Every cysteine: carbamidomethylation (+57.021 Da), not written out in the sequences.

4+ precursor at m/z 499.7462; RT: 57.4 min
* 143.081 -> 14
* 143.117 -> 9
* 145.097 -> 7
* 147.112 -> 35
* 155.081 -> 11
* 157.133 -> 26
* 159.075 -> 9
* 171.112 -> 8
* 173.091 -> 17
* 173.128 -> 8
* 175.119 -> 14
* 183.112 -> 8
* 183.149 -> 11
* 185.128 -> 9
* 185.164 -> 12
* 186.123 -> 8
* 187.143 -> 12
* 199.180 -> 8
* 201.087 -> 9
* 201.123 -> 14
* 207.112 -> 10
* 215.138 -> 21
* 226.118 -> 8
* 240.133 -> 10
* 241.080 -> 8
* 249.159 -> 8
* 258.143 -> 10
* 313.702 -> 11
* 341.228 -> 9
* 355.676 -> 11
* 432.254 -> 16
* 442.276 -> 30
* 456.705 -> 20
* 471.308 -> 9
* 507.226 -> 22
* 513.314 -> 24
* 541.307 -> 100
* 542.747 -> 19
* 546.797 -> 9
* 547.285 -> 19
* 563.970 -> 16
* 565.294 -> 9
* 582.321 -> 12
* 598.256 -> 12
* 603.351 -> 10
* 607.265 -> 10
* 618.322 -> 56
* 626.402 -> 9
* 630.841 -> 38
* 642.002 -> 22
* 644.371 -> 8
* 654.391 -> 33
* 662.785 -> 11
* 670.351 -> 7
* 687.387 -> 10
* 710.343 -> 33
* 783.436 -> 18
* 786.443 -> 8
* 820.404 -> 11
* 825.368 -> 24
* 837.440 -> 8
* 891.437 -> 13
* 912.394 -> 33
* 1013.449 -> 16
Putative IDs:
1. AIRAQ[+0.9840]IEEATSDYDREK | 0.98
Share of listed intensity explained: 52% | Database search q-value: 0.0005 | Observed mass: 1994.956 Da
Explained peaks: 147.112 -> y1, 432.254 -> y3, 547.285 -> y4, 710.343 -> y5, 355.676 -> y5++, 825.368 -> y6, 912.394 -> y7, 456.705 -> y7++, 1013.449 -> y8, 507.226 -> y8++, 542.747 -> y9++, 607.265 -> y10++, 185.128 -> b2, 341.228 -> b3, 541.307 -> b5, 654.391 -> b6, 783.436 -> b7, 258.143 -> y2-H2O, 662.785 -> y11-H2O++, 157.133 -> a2, 513.314 -> a5, 145.097 -> int AT-CO, 155.081 -> int AT-H2O, 173.091 -> int AT, 201.087 -> int AQ[+0.9840]

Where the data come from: Cleavage enzyme: trypsin. Run on Q Exactive Plus, fragmented with HCD.